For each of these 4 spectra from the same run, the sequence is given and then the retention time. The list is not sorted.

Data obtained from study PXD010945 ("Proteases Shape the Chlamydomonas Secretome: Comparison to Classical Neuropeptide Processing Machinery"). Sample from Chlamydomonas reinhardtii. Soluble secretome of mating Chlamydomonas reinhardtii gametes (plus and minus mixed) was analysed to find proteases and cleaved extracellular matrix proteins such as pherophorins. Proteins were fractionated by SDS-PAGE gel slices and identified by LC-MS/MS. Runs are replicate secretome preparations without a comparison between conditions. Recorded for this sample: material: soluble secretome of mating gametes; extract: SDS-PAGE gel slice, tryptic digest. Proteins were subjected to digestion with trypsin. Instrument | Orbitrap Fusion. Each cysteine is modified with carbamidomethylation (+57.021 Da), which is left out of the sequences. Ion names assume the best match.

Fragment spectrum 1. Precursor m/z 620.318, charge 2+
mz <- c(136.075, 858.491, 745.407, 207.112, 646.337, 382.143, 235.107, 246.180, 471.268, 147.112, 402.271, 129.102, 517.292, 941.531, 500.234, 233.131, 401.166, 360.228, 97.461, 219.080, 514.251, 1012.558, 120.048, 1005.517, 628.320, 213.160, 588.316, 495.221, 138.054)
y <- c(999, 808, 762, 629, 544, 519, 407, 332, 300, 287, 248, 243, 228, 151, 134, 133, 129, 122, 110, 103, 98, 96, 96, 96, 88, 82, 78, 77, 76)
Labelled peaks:
- y1-H2O, 129.10
- Y immonium, 136.08
- y1, 147.11
- a2, 207.11
- int. LV, 213.16
- int. AM(ox), 219.08
- b2, 235.11
- y2, 246.18
- b3, 382.14
- int. VEDG, 401.17
- y4, 402.27
- b4, 495.22
- y5, 517.29
- parent-CH4SO^2, 588.32
- y6-H2O, 628.32
- y6, 646.34
- y7, 745.41
- y8, 858.49
- y9-CH4SO, 941.53
- y9, 1005.52
- y10-CH4SO, 1012.56
Rank 1: YAM(ox)LVEDGVVK (confidence 99%)
Recorded at 68.1 min

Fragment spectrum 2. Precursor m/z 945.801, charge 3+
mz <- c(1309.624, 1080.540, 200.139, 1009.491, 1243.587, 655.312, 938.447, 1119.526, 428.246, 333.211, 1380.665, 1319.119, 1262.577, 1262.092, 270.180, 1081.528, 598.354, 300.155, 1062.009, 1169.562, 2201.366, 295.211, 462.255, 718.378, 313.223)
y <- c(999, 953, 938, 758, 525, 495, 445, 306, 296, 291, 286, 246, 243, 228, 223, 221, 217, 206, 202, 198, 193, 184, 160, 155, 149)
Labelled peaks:
- b2, 200.14
- b3-H2O, 295.21
- int. LDA, 300.16
- b3, 313.22
- y3, 333.21
- b4, 428.25
- y4, 462.26
- b6, 598.35
- y7, 718.38
- y9, 938.45
- y10, 1009.49
- y20^2, 1062.01
- y11, 1080.54
- y21^2, 1119.53
- y12, 1243.59
- y24^2, 1262.09
- y25-H2O^2, 1309.62
- y13, 1380.67
Rank 1: AKLDAVDTNQNTALHYAAGYGQAESVK (confidence 99%)
Recorded at 77.1 min

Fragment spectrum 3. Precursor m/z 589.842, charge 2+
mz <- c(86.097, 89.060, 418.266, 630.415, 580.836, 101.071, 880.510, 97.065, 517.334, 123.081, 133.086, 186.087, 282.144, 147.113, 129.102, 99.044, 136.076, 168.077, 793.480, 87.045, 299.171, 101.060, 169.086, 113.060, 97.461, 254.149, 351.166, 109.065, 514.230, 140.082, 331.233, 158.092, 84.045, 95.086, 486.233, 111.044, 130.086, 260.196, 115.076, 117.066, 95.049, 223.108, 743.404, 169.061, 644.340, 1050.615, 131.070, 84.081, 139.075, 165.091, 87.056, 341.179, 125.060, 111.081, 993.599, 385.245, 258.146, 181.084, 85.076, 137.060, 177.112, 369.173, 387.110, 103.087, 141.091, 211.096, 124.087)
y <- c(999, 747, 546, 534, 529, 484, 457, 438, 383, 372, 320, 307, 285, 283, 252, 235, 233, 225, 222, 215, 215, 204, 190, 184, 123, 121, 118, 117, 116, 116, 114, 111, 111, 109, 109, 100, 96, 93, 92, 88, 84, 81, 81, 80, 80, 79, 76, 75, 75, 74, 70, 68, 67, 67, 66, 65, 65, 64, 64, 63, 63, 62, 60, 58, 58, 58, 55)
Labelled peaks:
- Q-NH3 immonium, 84.05
- K-NH3 immonium, 84.08
- L/I immonium, 86.10
- a1, 101.07
- y1-H2O, 129.10
- y1-NH3, 130.09
- Y immonium, 136.08
- y1, 147.11
- a2, 158.09
- b2-H2O, 168.08
- b2-NH3, 169.06
- b2, 186.09
- int. GLS, 258.15
- y2, 260.20
- b3-NH3, 282.14
- b3, 299.17
- y3, 331.23
- b4-NH3, 369.17
- y4, 418.27
- y5, 517.33
- parent-H2O^2, 580.84
- y6, 630.42
- b6-H2O, 644.34
- b7-H2O, 743.40
- y7, 793.48
- y8, 880.51
- y9, 993.60
- y10, 1050.62
Rank 1: QGLSYLVSALK (confidence 99%)
Recorded at 108.0 min

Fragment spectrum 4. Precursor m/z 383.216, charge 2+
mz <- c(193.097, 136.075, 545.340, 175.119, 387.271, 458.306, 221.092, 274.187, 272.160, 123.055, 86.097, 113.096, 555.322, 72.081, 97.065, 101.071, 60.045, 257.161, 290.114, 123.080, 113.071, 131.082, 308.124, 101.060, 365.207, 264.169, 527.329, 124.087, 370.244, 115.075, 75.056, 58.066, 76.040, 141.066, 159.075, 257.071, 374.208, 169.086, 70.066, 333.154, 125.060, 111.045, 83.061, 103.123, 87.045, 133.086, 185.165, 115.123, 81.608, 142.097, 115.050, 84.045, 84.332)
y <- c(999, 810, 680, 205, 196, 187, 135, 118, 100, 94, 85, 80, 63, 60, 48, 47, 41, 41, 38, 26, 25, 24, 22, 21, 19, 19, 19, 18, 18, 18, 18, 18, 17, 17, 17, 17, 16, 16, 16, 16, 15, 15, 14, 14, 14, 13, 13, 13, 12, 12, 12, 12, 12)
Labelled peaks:
- S immonium, 60.05
- V immonium, 72.08
- L/I immonium, 86.10
- int. SA-CO, 131.08
- Y immonium, 136.08
- int. SA-H2O, 141.07
- int. SA, 159.08
- y1, 175.12
- a2, 193.10
- b2, 221.09
- y2-NH3, 257.16
- y5-H2O^2, 264.17
- int. SAL, 272.16
- y2, 274.19
- b3-H2O, 290.11
- b3, 308.12
- y3-NH3, 370.24
- parent-H2O^2, 374.21
- y3, 387.27
- y4, 458.31
- y5-H2O, 527.33
- y5, 545.34
Rank 1: GYSALVR (confidence 99%)
Recorded at 47.3 min